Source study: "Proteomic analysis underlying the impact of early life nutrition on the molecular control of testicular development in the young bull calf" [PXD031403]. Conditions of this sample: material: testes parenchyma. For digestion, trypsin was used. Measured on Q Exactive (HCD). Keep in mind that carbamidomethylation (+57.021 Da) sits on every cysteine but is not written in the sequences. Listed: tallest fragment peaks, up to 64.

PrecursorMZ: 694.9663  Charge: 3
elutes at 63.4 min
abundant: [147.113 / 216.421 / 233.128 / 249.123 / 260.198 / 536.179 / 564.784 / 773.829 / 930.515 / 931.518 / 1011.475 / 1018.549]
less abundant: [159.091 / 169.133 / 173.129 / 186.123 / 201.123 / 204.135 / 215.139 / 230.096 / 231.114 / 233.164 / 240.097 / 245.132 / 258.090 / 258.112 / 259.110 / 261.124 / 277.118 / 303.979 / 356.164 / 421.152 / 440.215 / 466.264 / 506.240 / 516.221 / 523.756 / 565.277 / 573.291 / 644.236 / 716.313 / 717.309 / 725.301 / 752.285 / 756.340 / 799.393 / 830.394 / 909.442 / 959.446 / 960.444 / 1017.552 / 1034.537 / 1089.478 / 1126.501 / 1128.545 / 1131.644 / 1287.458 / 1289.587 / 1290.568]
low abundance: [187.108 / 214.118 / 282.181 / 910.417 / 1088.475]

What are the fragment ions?
147.113 = y1; 260.198 = y2; 799.393 = y7; 1011.475 = y9; 506.240 = y9^2; 1126.501 = y10; 725.301 = y12^2; 773.829 = y13^2; 277.118 = b2; 259.110 = b2-H2O; 356.164 = b3-H2O; 249.123 = a2; 421.152 = int YPC; 536.179 = int PCYD

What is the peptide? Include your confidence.
  EFPYPCYDPDTHEGDLK (99%)